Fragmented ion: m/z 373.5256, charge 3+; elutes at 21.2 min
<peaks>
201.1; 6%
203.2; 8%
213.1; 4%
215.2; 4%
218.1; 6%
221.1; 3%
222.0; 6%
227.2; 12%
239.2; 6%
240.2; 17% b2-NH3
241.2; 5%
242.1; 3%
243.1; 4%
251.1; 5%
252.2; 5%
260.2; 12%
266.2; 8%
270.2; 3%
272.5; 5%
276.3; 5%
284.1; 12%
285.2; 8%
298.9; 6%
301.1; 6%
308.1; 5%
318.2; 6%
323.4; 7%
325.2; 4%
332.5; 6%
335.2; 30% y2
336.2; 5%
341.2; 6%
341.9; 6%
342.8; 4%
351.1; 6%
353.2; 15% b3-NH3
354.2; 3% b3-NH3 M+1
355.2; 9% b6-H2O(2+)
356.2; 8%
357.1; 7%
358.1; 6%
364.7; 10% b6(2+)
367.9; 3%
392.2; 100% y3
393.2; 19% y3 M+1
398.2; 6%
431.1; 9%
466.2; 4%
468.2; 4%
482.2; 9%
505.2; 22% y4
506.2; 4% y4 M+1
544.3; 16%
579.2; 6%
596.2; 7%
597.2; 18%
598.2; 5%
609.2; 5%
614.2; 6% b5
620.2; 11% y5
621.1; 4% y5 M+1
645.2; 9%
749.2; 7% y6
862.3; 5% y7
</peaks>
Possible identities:
1. QKLEDLGC[+57.0215]R	99%
Modified residues: carbamidomethylation on C8
Calculated mass: 1117.5550 Da
Precursor mass error: -0.0 ppm
Bond coverage: 6 of 8
Source protein: Amidohydrolase AmhX (amhX, P54983)
Location: 38-46
Measured neutral mass: 1117.555 Da

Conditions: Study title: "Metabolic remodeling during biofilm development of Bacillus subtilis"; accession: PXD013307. Derived from Bacillus subtilis subsp. subtilis NCIB 3610 = ATCC 6051 = DSM 10. Experimental condition: strain: NCIB 3610; material: pellicle biofilm cells; time: 28 h. The enzyme used for digestion was trypsin. The peptide ions were fragmented by HCD. Fragment m/z values are accurate only to about 0.5.